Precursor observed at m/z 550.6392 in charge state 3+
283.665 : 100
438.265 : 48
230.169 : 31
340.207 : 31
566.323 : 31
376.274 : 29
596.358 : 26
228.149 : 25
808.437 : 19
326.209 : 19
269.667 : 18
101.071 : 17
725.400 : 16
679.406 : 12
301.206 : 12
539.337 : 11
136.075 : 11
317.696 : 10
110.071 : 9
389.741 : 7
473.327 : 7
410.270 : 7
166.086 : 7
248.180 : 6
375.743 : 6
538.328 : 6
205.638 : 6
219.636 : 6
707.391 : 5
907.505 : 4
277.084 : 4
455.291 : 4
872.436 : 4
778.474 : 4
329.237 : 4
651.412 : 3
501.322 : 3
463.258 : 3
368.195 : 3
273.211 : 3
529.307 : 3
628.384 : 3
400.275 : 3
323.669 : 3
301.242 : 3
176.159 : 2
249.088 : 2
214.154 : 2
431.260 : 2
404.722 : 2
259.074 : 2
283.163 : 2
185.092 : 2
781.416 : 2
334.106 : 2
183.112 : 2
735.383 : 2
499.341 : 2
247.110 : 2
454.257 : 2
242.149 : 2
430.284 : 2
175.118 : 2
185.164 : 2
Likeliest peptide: [TMT6plex]-AHQLVM[Oxidation]EGYK[TMT6plex]
Reliability: high
Modifications: a TMT 6/10/11-plex tag on the N-terminus, oxidation on M6 and a TMT 6/10/11-plex tag on K10; Molecular formula: C68[13C]8H122N16[15N]2O20S; Explained intensity: 76%; Bonds covered: 9 of 9; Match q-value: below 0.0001; Protein match: Serine/threonine-protein phosphatase 4 catalytic subunit (Ppp4c, P97470); Location: 237-246; Protein's organism: Mus musculus; Residues whose order the peaks leave open: none
Ions assigned:
283.665 : 100 "b3(2+)"
438.265 : 48 "b2"
230.169 : 31 "whole tag"
340.207 : 31 "b4(2+)"
566.323 : 31 "b3"
376.274 : 29 "y1"
596.358 : 26 "y3"
228.149 : 25 "?"
808.437 : 19 "y5-CH4SO"
326.209 : 19 "?"
269.667 : 18 "?"
101.071 : 17 "Q immonium"
725.400 : 16 "y4"
679.406 : 12 "b4"
301.206 : 12 "b1"
539.337 : 11 "y2"
136.075 : 11 "Y immonium"
317.696 : 10 "?"
110.071 : 9 "H immonium"
389.741 : 7 "b5(2+)"
473.327 : 7 "?"
410.270 : 7 "a2"
166.086 : 7 "?"
248.180 : 6 "?"
375.743 : 6 "?"
538.328 : 6 "a3"
205.638 : 6 "?"
219.636 : 6 "b2(2+)"
707.391 : 5 "y4-H2O"
907.505 : 4 "b6-H2O"
277.084 : 4 "internal M[Oxidation]E"
455.291 : 4 "?"
872.436 : 4 "y5"
778.474 : 4 "b5"
329.237 : 4 "?"
651.412 : 3 "a4"
501.322 : 3 "?"
463.258 : 3 "b6(2+)"
368.195 : 3 "?"
273.211 : 3 "a1"
529.307 : 3 "precursor-CH4SO(3+)"
628.384 : 3 "?"
400.275 : 3 "?"
323.669 : 3 "?"
301.242 : 3 "?"
176.159 : 2 "?"
249.088 : 2 "internal M[Oxidation]E-CO"
214.154 : 2 "internal QL-CO"
431.260 : 2 "?"
404.722 : 2 "?"
259.074 : 2 "internal M[Oxidation]E-H2O"
283.163 : 2 "?"
185.092 : 2 "?"
781.416 : 2 "?"
334.106 : 2 "internal M[Oxidation]EG"
183.112 : 2 "?"
735.383 : 2 "?"
499.341 : 2 "?"
247.110 : 2 "internal VM[Oxidation]"
454.257 : 2 "b6-H2O(2+)"
242.149 : 2 "internal QL"
430.284 : 2 "?"
175.118 : 2 "?"
185.164 : 2 "?"

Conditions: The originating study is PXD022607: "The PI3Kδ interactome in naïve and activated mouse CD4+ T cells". Sample organism: Mus musculus. Conditions of this sample: material: CD4+ T cell blasts; extract: streptavidin affinity purification; mixed: p110δ-AviTag vs control pull-down, unstimulated vs TCR-stimulated. Enzymatic digestion was performed using trypsin. Run on Q Exactive Plus, fragmented with HCD.